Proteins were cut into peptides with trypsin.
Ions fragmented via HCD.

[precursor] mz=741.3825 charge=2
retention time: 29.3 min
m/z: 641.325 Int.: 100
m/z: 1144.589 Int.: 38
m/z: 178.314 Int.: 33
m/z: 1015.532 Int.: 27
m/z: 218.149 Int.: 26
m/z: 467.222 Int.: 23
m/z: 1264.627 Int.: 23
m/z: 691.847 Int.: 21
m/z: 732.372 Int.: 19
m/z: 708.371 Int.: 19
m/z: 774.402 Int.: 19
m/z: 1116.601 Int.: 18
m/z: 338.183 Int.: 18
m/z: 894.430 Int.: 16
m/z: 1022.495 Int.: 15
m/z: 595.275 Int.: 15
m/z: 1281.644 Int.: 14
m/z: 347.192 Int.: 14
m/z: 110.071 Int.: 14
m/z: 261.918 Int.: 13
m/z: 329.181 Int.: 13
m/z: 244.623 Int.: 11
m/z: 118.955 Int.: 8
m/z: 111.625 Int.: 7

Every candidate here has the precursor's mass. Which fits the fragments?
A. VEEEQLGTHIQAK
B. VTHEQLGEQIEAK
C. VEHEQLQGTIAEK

(B)
A count of matched b and y ions gives 3 for A, 15 for B and 4 for C.

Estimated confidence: confident, 99%
Assigned peaks:
  110.07 immonium H
  218.15 y(2)+
  329.18 y(3)-H2O+
  338.18 b(3)+
  347.19 y(3)+
  467.22 b(4)+
  595.28 b(5)+
  641.33 y(11)++
  691.85 y(12)++
  708.37 b(6)+
  732.37 parent-H2O++
  774.40 y(7)+
  894.43 b(8)+
  1015.53 y(9)+
  1022.50 b(9)+
  1144.59 y(10)+
  1264.63 b(11)+
  1281.64 y(11)+